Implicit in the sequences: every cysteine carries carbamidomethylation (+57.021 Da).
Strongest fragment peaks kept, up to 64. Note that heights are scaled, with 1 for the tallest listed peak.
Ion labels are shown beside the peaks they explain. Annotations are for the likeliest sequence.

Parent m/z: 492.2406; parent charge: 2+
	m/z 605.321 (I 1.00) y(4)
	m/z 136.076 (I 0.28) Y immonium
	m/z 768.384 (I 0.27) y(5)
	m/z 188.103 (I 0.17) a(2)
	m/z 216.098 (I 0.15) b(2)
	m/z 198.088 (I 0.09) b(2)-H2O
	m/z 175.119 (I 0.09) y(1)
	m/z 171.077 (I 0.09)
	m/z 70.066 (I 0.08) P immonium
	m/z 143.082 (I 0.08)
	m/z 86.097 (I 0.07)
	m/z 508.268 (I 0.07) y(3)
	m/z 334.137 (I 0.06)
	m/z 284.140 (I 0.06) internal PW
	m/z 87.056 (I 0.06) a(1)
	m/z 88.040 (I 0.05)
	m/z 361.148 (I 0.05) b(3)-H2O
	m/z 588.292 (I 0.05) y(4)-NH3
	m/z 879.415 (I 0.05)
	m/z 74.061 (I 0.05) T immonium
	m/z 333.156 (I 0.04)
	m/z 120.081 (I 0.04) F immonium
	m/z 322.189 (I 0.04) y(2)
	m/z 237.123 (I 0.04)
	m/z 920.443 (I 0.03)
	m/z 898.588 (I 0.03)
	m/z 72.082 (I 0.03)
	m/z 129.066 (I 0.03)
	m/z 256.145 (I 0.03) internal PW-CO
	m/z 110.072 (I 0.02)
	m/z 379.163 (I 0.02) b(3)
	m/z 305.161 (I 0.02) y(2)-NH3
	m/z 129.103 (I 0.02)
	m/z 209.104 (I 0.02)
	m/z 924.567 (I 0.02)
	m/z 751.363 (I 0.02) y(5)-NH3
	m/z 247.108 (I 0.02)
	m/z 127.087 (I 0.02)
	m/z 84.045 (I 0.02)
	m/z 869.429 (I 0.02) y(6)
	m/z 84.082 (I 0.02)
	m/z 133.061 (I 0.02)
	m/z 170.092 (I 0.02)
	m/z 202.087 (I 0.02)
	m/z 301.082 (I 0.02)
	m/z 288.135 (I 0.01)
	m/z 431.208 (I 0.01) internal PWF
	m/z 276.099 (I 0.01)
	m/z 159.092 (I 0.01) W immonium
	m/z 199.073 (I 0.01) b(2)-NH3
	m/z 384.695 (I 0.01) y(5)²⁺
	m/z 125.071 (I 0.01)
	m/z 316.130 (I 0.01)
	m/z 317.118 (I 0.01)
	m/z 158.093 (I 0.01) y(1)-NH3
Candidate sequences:
  NTYPWFR: 99%
Modified residues: none; Monoisotopic mass: 982.4661 Da; Bond coverage: 6 of 6; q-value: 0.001; Order not shown by the fragments: none

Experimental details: Source organism: Enterobacter cloacae. The sample: strain: ATCC 23355; material: cell lysate; extract: streptavidin enrichment of click-labelled proteins. Digestion enzyme: trypsin. Source instrument: Q Exactive Plus. Where isotope peaks gave a fragment's charge, it was converted to its singly charged m/z.